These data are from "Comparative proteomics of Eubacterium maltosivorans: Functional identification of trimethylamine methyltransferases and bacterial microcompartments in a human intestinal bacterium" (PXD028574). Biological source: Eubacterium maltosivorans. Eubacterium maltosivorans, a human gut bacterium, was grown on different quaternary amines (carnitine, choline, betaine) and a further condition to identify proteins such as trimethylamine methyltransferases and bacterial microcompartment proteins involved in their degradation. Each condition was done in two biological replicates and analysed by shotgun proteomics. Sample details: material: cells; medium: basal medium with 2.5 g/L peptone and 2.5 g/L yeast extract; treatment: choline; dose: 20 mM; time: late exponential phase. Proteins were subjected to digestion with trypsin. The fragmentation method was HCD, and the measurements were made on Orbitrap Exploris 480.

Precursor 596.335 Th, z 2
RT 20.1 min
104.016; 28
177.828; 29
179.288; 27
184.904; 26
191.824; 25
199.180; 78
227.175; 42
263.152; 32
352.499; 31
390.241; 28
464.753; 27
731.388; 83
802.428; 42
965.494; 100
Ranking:
1. IIYAPEGTSLK (good)
Mods: none
Molecular formula: C55H90N12O17
Calculated monoisotopic mass: 1190.6547 Da
Share of listed intensity explained: 62%
Bonds covered: 3 of 10
Taxon: Eubacterium maltosivorans
Residues the ladder does not order: P5-K11
Labelled peaks: a2 199.18 | b2 227.18 | b3 390.24 | y7 731.39 | y8 802.43 | y9 965.49